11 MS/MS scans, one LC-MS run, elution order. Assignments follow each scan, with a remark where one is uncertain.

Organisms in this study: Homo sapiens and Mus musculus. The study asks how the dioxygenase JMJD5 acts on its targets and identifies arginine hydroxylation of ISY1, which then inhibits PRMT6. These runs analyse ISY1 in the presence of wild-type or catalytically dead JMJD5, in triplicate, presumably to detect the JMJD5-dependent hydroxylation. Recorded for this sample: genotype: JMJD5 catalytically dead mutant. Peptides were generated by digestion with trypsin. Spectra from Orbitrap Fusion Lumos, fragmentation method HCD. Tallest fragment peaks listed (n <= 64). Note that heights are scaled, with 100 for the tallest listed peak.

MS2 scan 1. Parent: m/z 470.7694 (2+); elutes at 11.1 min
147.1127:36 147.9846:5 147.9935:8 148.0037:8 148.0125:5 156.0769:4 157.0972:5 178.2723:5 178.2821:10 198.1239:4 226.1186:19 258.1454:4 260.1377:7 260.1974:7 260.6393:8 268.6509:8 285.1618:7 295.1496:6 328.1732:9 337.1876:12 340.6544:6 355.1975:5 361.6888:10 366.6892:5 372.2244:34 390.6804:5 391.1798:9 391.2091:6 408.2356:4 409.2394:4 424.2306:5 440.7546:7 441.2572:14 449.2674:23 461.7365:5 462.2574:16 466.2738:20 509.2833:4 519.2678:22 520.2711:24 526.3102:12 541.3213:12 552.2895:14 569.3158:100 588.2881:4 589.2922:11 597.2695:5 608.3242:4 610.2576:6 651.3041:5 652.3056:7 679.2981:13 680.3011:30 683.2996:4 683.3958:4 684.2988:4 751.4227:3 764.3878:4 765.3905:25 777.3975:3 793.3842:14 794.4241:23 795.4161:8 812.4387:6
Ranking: {"(carb)-QRIQPQK": "favoured, 70%"}
Interpreted peaks: {"147.1127": "y1", "258.1454": "y2-NH3", "285.1618": "b4(2+)", "328.1732": "b2", "355.1975": "y3-NH3", "372.2244": "y3", "424.2306": "b3-NH3", "441.2572": "b3", "462.2574": "p-NH3(2+)", "541.3213": "a4", "552.2895": "b4-NH3", "569.3158": "b4", "777.3975": "b6-NH3", "794.4241": "b6"}

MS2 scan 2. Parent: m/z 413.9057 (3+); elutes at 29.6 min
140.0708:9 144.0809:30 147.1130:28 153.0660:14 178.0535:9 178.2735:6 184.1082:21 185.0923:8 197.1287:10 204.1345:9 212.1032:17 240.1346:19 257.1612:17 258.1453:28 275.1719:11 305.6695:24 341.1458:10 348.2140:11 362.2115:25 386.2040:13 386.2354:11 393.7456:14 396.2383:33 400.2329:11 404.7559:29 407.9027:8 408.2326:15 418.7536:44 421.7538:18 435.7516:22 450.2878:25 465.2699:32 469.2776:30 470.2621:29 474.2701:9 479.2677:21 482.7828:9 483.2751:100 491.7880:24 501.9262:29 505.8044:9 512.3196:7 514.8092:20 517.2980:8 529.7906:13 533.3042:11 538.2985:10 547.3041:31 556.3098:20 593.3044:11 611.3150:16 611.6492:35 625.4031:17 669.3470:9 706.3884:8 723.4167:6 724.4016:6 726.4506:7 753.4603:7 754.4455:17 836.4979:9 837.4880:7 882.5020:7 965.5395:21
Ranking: {"QTE(-h2o)LRLLEQK": "uncertain, 50%", "QT(-h2o)ELRLLEQK": "outside chance, 35%"}
Interpreted peaks (top candidate): {"147.1130": "y1", "212.1032": "b2-H2O", "257.1612": "y2-H2O", "258.1453": "y2-NH3", "275.1719": "y2", "305.6695": "b5(2+)", "341.1458": "b3", "362.2115": "b6(2+)", "386.2040": "y3-H2O", "393.7456": "y6(2+)", "407.9027": "p-H2O(3+)", "408.2326": "p-NH3(3+)", "418.7536": "b7(2+)", "450.2878": "y7(2+)", "474.2701": "b8-H2O(2+)", "483.2751": "b8(2+)", "505.8044": "y8(2+)", "512.3196": "internal RLLE", "517.2980": "y4", "538.2985": "b9-H2O(2+)", "547.3041": "b9(2+)", "593.3044": "b5-NH3", "706.3884": "b6-NH3", "723.4167": "b6", "836.4979": "b7", "965.5395": "b8"}

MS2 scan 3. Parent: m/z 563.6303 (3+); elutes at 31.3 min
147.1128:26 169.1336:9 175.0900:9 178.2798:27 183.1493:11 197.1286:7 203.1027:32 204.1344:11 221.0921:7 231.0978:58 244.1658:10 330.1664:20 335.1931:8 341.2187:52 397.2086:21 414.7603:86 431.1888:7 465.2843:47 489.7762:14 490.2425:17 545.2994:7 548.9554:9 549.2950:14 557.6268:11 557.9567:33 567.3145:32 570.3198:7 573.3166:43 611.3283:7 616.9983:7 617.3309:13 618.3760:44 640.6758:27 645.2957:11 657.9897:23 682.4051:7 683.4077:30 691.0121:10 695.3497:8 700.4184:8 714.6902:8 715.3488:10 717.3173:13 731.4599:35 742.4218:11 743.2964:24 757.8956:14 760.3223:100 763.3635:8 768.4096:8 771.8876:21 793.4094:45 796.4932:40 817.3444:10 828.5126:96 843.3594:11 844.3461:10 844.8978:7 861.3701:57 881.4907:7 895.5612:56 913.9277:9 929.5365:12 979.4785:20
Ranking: {"(carb)-QRETSDTPIMRALK": "favoured, 70%"}
Interpreted peaks: {"147.1128": "y1", "203.1027": "internal ET-CO", "231.0978": "internal ET", "414.7603": "y7(2+)", "431.1888": "b7(2+)", "465.2843": "y8(2+)", "557.6268": "p-H2O(3+)", "557.9567": "p-NH3(3+)", "618.3760": "y5", "645.2957": "b5", "682.4051": "internal PIMRAL", "715.3488": "b12(2+)", "731.4599": "y6", "743.2964": "b6-NH3", "760.3223": "b6", "771.8876": "b13(2+)", "828.5126": "y7", "843.3594": "b7-H2O", "844.3461": "b7-NH3", "861.3701": "b7"}

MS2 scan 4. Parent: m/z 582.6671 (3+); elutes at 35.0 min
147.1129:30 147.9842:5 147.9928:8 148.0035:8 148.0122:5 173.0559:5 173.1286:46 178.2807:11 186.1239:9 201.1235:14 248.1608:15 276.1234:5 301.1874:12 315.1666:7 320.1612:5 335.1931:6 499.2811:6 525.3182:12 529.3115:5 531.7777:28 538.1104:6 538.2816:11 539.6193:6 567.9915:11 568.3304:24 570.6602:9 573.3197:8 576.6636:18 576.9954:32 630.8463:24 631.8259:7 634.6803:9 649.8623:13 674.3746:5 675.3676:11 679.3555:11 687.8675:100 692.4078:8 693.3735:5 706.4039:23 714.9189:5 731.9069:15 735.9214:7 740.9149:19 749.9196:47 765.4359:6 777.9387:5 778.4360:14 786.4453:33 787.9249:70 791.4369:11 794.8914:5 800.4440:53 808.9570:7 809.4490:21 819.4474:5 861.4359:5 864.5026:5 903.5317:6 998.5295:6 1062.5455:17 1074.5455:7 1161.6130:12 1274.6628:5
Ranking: {"(carb)-ENVRTVVRTVTLSTK": "outside chance, 35%"}
Interpreted peaks: {"147.1129": "y1", "173.0559": "b1", "248.1608": "y2", "335.1931": "y3", "499.2811": "b8(2+)", "525.3182": "y14(3+)", "576.6636": "p-H2O(3+)", "576.9954": "p-NH3(3+)", "649.8623": "b11(2+)", "706.4039": "b12(2+)", "740.9149": "b13-H2O(2+)", "749.9196": "b13(2+)", "791.4369": "b14-H2O(2+)", "800.4440": "b14(2+)"}

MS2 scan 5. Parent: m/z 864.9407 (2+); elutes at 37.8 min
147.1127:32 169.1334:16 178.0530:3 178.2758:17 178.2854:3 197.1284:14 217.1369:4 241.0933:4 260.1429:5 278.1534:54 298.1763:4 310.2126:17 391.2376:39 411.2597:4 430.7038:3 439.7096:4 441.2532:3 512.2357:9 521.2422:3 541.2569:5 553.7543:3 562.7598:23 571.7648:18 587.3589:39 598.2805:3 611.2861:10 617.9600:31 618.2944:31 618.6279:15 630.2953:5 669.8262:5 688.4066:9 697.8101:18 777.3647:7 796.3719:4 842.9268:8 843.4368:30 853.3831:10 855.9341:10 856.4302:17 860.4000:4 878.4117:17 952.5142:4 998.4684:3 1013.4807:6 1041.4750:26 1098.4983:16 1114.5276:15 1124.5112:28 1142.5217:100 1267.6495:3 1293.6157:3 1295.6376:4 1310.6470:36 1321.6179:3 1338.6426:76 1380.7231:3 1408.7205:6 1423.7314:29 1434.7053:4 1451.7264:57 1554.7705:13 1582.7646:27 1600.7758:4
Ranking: {"(carb)-SQSQRFTYTPVLMK": "probable, 90%"}
Share of listed intensity explained: 78%
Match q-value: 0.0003
Residues the ladder does not order: S1-R5, P10-V11
Interpreted peaks: {"147.1127": "y1", "169.1334": "internal PV-CO", "197.1284": "internal PV", "241.0933": "b2-H2O", "260.1429": "y2-H2O", "278.1534": "y2", "298.1763": "internal TPV", "310.2126": "internal PVL", "391.2376": "y3", "411.2597": "internal TPVL", "430.7038": "b7-H2O(2+)", "439.7096": "b7(2+)", "441.2532": "internal PVLM", "512.2357": "b8-H2O(2+)", "521.2422": "b8(2+)", "562.7598": "b9-H2O(2+)", "571.7648": "b9(2+)", "587.3589": "y5", "611.2861": "b10-H2O(2+)", "630.2953": "b5", "669.8262": "b11(2+)", "688.4066": "y6", "777.3647": "b6", "855.9341": "p-H2O(2+)", "856.4302": "p-NH3(2+)", "860.4000": "b7-H2O", "878.4117": "b7", "952.5142": "y8", "1013.4807": "a8", "1041.4750": "b8", "1114.5276": "a9", "1124.5112": "b9-H2O", "1142.5217": "b9", "1310.6470": "a11", "1321.6179": "b11-NH3", "1338.6426": "b11", "1423.7314": "a12", "1434.7053": "b12-NH3", "1451.7264": "b12", "1554.7705": "a13", "1582.7646": "b13"}

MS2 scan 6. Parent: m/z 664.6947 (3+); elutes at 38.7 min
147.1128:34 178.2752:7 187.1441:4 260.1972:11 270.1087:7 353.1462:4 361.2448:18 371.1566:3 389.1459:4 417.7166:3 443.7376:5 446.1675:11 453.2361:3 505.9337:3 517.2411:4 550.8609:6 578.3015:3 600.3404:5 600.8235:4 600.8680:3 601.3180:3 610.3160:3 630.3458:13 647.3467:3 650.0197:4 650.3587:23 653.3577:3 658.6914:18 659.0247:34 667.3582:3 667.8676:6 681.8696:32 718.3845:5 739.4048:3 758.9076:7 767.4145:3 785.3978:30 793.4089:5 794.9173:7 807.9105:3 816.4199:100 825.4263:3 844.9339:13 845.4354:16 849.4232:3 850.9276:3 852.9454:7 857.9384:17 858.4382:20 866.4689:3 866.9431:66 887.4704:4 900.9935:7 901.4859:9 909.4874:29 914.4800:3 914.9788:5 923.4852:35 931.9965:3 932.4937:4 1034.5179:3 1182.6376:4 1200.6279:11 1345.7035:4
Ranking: {"(carb)-MALRQSRLSLYPGDTIK": "uncertain, 60%"}
Interpreted peaks: {"147.1128": "y1", "260.1972": "y2", "270.1087": "internal PGD", "361.2448": "y3", "371.1566": "internal PGDT", "443.7376": "b7(2+)", "600.3404": "b10(2+)", "630.3458": "y6", "658.6914": "p-H2O(3+)", "659.0247": "p-NH3(3+)", "681.8696": "b11(2+)", "739.4048": "y13(2+)", "758.9076": "b13(2+)", "793.4089": "y7", "807.9105": "b14-NH3(2+)", "816.4199": "b14(2+)", "857.9384": "b15-H2O(2+)", "858.4382": "b15-NH3(2+)", "866.9431": "b15(2+)", "914.4800": "b16-H2O(2+)", "914.9788": "b16-NH3(2+)", "923.4852": "b16(2+)", "1182.6376": "b10-NH3", "1345.7035": "b11-NH3"}

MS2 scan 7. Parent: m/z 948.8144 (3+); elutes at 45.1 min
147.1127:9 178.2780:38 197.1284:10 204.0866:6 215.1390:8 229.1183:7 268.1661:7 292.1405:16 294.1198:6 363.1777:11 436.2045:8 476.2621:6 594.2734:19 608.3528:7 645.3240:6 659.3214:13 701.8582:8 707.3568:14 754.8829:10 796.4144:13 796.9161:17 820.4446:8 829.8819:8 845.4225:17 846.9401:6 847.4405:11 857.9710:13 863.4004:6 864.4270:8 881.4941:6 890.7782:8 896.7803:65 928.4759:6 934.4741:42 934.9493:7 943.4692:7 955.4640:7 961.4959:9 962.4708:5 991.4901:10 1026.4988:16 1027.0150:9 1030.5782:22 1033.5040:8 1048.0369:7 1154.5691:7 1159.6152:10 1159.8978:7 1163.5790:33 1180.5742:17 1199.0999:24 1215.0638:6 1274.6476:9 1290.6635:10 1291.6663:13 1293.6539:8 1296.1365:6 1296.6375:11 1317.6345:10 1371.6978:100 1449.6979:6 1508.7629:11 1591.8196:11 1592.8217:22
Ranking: {"PGHAGSINEVAFHPDEPIIISASSDKR": "uncertain, 45%", "PGHAGSINEVAFHPDEPIILSASSDKR": "uncertain, 45%"}
Interpreted peaks (top candidate): {"292.1405": "b3", "363.1777": "b4", "659.3214": "b13(2+)", "829.8819": "b16(2+)", "863.4004": "b9", "934.4741": "a10", "934.9493": "b18(2+)", "962.4708": "b10", "991.4901": "b19(2+)", "1033.5040": "b11", "1048.0369": "b20(2+)", "1180.5742": "b12", "1317.6345": "b13"}

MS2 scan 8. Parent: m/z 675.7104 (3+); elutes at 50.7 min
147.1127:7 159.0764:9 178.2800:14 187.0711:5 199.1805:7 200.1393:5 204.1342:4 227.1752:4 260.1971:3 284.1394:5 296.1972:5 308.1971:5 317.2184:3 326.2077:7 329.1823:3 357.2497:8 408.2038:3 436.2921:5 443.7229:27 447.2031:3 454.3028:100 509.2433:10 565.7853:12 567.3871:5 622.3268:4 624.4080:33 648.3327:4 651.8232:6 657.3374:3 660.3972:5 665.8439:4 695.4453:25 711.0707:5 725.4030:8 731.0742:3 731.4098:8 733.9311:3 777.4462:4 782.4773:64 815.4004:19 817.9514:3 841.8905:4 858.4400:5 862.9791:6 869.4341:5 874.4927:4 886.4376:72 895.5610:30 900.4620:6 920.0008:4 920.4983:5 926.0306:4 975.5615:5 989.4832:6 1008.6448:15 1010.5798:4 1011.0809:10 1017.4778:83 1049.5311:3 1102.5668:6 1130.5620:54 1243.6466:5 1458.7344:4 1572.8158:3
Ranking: {"(carb)-ELRASTNAMLISAGLPPLK": "uncertain, 50%"}
Interpreted peaks: {"147.1127": "y1", "159.0764": "internal AS", "199.1805": "internal LI-CO", "227.1752": "internal LI", "260.1971": "y2", "308.1971": "internal LPP", "329.1823": "internal ISAG", "357.2497": "y3", "408.2038": "b7(2+)", "436.2921": "y4-H2O", "443.7229": "b8(2+)", "454.3028": "y4", "509.2433": "b9(2+)", "565.7853": "b10(2+)", "567.3871": "y5", "622.3268": "b11(2+)", "624.4080": "y6", "665.8439": "b12(2+)", "695.4453": "y7", "782.4773": "y8", "815.4004": "b7", "858.4400": "a8", "886.4376": "b8", "895.5610": "y9", "989.4832": "a9", "1008.6448": "y10", "1017.4778": "b9", "1102.5668": "a10", "1130.5620": "b10", "1243.6466": "b11", "1458.7344": "b14"}

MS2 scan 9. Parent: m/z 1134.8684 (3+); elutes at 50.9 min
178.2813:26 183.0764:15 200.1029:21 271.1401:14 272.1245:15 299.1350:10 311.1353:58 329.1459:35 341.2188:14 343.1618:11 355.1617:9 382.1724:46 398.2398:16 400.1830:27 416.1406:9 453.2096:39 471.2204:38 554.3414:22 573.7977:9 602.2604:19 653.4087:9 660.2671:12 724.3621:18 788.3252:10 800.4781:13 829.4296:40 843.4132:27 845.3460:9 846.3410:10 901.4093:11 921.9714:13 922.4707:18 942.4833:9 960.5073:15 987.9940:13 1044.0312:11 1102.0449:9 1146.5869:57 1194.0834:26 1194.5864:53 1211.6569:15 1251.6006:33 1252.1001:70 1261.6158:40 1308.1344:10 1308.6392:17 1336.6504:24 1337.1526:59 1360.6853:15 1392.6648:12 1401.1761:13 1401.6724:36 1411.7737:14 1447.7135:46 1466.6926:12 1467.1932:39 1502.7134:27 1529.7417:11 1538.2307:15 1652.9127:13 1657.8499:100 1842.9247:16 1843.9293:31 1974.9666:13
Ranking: {"EAQAAMEGLN(deam)GQDLMGQPISVDWC(cam)FVRGPPK": "favoured, 80%", "EAQAAMEGLNGQDLMGQ(deam)PISVDWC(cam)FVRGPPK": "outside chance, 10%"}
Interpreted peaks (top candidate): {"183.0764": "b2-H2O", "200.1029": "internal AQ", "271.1401": "internal AQA", "311.1353": "b3-H2O", "329.1459": "b3", "341.2188": "y3", "343.1618": "internal GLN(deam)G", "382.1724": "b4-H2O", "398.2398": "y4", "400.1830": "b4", "416.1406": "internal N(deam)GQD", "453.2096": "b5-H2O", "471.2204": "b5", "554.3414": "y5", "573.7977": "y9(2+)", "602.2604": "b6", "653.4087": "y6", "724.3621": "y12(2+)", "788.3252": "b8", "800.4781": "y7", "829.4296": "y14(2+)", "901.4093": "b9", "921.9714": "y16(2+)", "922.4707": "y16(2+) M+1", "960.5073": "y8", "1044.0312": "y18(2+)", "1146.5869": "y9", "1194.0834": "y21(2+)", "1194.5864": "y21(2+) M+1", "1251.6006": "y22(2+)", "1252.1001": "y22(2+) M+1", "1261.6158": "y10", "1308.1344": "y23(2+)", "1308.6392": "y23(2+) M+1", "1336.6504": "y24(2+)", "1337.1526": "y24(2+) M+1", "1360.6853": "y11", "1392.6648": "y25-NH3(2+)", "1401.1761": "y25(2+)", "1401.6724": "y25(2+) M+1", "1447.7135": "y12", "1466.6926": "y26(2+)", "1467.1932": "y26(2+) M+1", "1657.8499": "y14", "1842.9247": "y16", "1843.9293": "y16 M+1"}

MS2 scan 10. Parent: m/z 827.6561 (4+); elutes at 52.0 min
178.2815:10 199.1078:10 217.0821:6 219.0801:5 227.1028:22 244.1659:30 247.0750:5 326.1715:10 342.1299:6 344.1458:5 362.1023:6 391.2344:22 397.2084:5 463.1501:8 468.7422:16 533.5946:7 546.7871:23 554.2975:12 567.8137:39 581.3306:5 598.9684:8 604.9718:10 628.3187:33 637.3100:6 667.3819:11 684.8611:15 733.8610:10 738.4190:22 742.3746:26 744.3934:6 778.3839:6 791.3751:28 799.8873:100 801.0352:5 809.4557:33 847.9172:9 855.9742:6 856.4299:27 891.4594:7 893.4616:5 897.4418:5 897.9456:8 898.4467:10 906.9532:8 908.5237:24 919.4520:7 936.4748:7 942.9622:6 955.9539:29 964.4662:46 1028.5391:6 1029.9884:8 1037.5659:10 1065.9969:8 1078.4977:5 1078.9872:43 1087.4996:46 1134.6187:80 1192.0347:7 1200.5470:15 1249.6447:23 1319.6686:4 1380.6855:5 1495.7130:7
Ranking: no peptide assigned

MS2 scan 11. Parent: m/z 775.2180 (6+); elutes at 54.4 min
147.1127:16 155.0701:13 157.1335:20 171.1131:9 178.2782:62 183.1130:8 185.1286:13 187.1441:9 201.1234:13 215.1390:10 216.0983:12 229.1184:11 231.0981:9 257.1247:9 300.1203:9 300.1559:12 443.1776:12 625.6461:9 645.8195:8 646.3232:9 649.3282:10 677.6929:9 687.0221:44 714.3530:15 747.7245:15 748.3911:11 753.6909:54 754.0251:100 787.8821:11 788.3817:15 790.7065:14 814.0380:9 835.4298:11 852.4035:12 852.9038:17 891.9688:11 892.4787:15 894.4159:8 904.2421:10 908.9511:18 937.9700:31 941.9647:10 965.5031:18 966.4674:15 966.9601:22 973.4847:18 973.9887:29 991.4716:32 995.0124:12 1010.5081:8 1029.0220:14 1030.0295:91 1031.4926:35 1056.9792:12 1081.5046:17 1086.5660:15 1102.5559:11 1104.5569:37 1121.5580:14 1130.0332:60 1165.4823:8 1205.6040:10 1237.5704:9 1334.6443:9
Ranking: {"LADIIHHWNANRLDLFEISQPTEDLEFHGVMRFYFQDK isolated at M+1": "probable, 90%"}
Share of listed intensity explained: 51%
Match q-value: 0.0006
Residues the ladder does not order: L1-A2, I4-D14, S19-Q20, T22-E23, G29-D37
Interpreted peaks: {"147.1127": "y1", "157.1335": "a2", "185.1286": "b2", "300.1559": "b3", "443.1776": "internal PTED", "645.8195": "y10(2+)", "646.3232": "y10(2+) M+1", "687.0221": "b17(3+)", "714.3530": "y11(2+)", "753.6909": "y18(3+)", "754.0251": "y18(3+) M+1", "787.8821": "y12(2+)", "788.3817": "y12(2+) M+1", "835.4298": "b14(2+)", "852.4035": "y13(2+)", "852.9038": "y13(2+) M+1", "891.9688": "b15(2+)", "908.9511": "y14(2+)", "965.5031": "b16(2+)", "966.4674": "y15(2+)", "1030.0295": "b17(2+)", "1081.5046": "y17(2+)", "1086.5660": "b18(2+)", "1130.0332": "y18(2+)", "1237.5704": "y20(2+)"}